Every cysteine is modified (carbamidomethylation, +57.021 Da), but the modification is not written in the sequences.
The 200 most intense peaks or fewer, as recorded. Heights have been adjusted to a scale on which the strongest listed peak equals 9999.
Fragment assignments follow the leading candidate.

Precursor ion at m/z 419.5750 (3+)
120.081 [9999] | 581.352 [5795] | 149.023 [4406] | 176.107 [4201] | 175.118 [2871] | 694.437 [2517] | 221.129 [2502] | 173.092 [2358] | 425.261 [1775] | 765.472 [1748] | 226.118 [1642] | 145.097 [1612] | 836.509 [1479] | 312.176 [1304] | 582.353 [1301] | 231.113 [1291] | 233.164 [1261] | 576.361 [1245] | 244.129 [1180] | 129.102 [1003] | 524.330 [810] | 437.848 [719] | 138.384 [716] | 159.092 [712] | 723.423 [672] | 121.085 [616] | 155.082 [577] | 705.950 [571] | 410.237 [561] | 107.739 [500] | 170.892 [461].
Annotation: 175.118 y(1), 312.176 y(2), 425.261 y(3), 524.330 y(4), 581.352 y(5), 694.437 y(6), 765.472 y(7), 836.509 y(8), 231.113 b(2)-H2O, 221.129 a(2), 145.097 int(TA-CO), 155.082 int(TA-H2O), 173.092 int(TA), 226.118 int(ATA-H2O), 244.129 int(ATA), 120.081 immonium F, 121.085 immonium F M+1, 582.353 y(5) M+1
First choice: FTATAALGVIHR
Estimated confidence: 99%
Chemical formula: C57H93N17O15
Calculated mass: 1255.7037 Da
Error: -0.4 ppm
Matched intensity: 71%
From protein: 26S proteasome regulatory subunit RPN2 (ASPBRDRAFT_605661, A0A1L9UHK3)
Observed mass: 1255.703 Da
Order not shown by the fragments: F1-T4

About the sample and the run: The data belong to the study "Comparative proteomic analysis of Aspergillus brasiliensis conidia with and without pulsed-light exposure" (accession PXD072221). Biological source: Aspergillus brasiliensis CBS 101740. Experimental condition: strain: CBS 101740; material: conidia; treatment: untreated control; dose: 0 J/cm2. The protease used was trypsin. The instrument used was Q Exactive HF.